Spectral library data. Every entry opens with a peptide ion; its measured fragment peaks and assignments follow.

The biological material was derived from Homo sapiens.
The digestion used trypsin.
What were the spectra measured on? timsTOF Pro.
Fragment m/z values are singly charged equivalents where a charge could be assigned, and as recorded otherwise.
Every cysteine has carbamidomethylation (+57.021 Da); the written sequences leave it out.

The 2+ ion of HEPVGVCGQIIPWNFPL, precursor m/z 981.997
256.139 79
267.109 127 b2
376.225 199 y3
398.184 121 internal PWN
466.269 82
473.238 95 y4-NH3
490.263 122 y4
517.260 170
518.249 92
545.249 594 internal PWNF
588.303 81
619.324 92 b6
712.341 115
756.376 206 y6-NH3
773.400 727 y6
806.827 77
810.350 88
811.423 138
812.391 76
865.954 82
867.925 323 b15++
887.483 124
888.474 81
918.169 75
924.503 126
949.222 97
950.477 86
964.422 155 b9
974.490 94
975.019 135
984.517 140
1009.536 98
1052.490 107
1077.523 342 b10
1137.586 170
1149.090 131
1190.603 999 b11
1192.620 210
1348.877 82
1466.756 95
Probability: 0.99